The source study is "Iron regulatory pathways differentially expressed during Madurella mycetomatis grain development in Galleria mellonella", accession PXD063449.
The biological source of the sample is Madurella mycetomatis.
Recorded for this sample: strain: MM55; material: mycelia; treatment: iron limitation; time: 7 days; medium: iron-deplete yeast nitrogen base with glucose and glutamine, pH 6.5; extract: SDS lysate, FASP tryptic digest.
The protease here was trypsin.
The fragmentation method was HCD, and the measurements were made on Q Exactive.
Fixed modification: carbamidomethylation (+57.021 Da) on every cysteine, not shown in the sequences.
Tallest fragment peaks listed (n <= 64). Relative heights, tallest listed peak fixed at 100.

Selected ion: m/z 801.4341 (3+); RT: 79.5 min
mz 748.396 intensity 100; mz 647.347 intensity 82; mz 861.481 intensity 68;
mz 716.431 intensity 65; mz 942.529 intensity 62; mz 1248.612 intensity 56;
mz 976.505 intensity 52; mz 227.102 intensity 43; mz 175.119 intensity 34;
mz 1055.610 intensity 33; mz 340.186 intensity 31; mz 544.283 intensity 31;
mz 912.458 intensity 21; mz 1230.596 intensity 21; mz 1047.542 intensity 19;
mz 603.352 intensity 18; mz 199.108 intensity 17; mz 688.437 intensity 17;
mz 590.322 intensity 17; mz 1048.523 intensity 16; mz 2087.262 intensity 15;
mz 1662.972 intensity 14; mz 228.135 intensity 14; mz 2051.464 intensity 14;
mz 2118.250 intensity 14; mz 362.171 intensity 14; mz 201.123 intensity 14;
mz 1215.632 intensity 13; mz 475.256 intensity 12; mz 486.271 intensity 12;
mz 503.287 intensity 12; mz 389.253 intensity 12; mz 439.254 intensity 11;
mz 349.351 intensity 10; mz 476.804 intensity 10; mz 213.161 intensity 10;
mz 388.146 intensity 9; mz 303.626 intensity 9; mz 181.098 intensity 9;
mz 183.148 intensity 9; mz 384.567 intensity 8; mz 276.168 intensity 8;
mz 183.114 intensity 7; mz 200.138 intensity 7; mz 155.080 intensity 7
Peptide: KIFDVIPELVGGSADLTGSNLTR, secure, 99%
Mods: none
Monoisotopic mass: 2401.2853 Da
Error: -2.0 ppm
Precursor neutral mass: 2401.280 Da
Specificity: one end was not made by the enzyme
Order not fixed by the main ion series: K1-F3, D4-V5, P7-E8, G11-S13, N20-L21
Interpreted peaks: 175.119 is y1 | 199.108 is internal PE-CO | 200.138 is internal NL-CO | 213.161 is internal VI | 227.102 is internal PE | 228.135 is internal NL | 276.168 is y2 | 340.186 is internal IPE | 362.171 is internal FDV | 389.253 is b3 | 439.254 is internal VIPE | 475.256 is internal IFDV | 486.271 is b4-H2O | 503.287 is y4 | 590.322 is y5 | 603.352 is b5 | 647.347 is y6 | 688.437 is a6 | 716.431 is b6 | 748.396 is y7 | 861.481 is y8 | 942.529 is b8 | 976.505 is y9 | 1047.542 is y10 | 1055.610 is b9 | 1230.596 is y13-H2O | 1248.612 is y13